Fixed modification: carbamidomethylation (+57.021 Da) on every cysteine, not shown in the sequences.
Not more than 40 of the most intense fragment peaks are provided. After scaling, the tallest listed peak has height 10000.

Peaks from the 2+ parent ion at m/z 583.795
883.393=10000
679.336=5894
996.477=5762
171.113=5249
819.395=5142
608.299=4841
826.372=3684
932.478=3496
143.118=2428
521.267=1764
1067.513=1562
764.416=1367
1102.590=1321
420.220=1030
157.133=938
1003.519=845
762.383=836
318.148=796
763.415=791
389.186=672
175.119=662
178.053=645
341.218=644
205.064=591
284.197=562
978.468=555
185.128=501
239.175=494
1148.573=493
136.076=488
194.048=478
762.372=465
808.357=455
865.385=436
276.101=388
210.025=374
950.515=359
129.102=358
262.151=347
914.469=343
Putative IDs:
* VALGM[Oxidation]ASTGTSR: 99%
Mods: oxidation on M5
Elemental formula: C46H83N15O18S
Theoretical neutral mass: 1165.5761 Da
Explained intensity: 88%
Bond coverage: 10 of 11
Precursor neutral mass: 1165.575 Da
Annotation: {"y1": 175.119, "y2": 262.151, "y4": 420.220, "y5": 521.267, "y6": 608.299, "y7": 679.336, "y8": 826.372, "y9": 883.393, "y10": 996.477, "y11": 1067.513, "b2": 171.113, "b3": 284.197, "b4": 341.218, "y8-CH4SO": 762.372, "y8-H2O": 808.357, "y9-CH4SO": 819.395, "y9-H2O": 865.385, "y10-CH4SO": 932.478, "y10-H2O": 978.468, "y11-CH4SO": 1003.519, "a2": 143.118, "int. AL-CO": 157.133, "int. AL": 185.128, "int. GM[Oxidation]": 205.064, "int. GM[Oxidation]A": 276.101, "int. LGM[Oxidation]": 318.148, "int. ALGM[Oxidation]": 389.186}

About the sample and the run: This sample is of Nicotiana benthamiana origin. Recorded for this sample: material: leaf nuclear fractions and isolated Cajal bodies; extract: fluorescence-activated sorted nuclei and particles, crosslink reversed; method: label-free, Orbitrap Exploris 480, top20 HCD; pooled peak list. Digest: trypsin. Note that fragments of known charge are reported as if singly charged.